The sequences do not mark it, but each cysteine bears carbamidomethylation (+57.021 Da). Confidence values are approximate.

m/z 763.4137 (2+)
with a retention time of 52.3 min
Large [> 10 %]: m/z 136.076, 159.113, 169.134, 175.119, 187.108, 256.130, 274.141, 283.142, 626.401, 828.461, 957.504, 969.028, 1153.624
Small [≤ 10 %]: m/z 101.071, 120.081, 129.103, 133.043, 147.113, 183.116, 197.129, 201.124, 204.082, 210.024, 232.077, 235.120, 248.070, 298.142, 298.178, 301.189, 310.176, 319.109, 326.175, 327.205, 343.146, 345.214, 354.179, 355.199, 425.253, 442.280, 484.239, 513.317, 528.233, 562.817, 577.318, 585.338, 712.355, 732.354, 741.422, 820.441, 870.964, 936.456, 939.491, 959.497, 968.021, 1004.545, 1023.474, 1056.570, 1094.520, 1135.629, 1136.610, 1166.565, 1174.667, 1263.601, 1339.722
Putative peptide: SVSVPVESDIAPVAR (near certain)
Modifications: none | Formula: C66H112N18O23 | Theoretical neutral mass: 1524.8148 Da | Precursor mass error: -1.3 ppm | Cleavage: one end was not made by the enzyme | Stretches of unproven order: S1-V2, P12-A14
Marked peaks:
- 159.113: a2
- 169.134: VP-CO internal
- 175.119: y1
- 187.108: b2
- 197.129: VP internal
- 256.130: b3-H2O
- 274.141: b3
- 355.199: b4-H2O
- 425.253: y4-NH3
- 442.280: y4
- 513.317: y5
- 528.233: PVESD internal
- 577.318: y11++
- 626.401: y6
- 741.422: y7
- 828.461: y8
- 939.491: y9-H2O
- 957.504: y9
- 1056.570: y10
- 1153.624: y11
- 1339.722: y13

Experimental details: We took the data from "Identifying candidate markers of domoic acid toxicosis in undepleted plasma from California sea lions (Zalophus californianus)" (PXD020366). Derived from Zalophus californianus. Re-analysis of undepleted plasma from California sea lions with or without chronic domoic acid toxicosis, to find candidate protein markers of the disease. 31 plasma samples (14 with toxicosis, 17 without) were analysed in randomized order by label-free shotgun proteomics, with a pooled sample as technical replicate. Recorded for this sample: material: plasma, undepleted. Protein cleavage by trypsin. The data come from Orbitrap Fusion Lumos.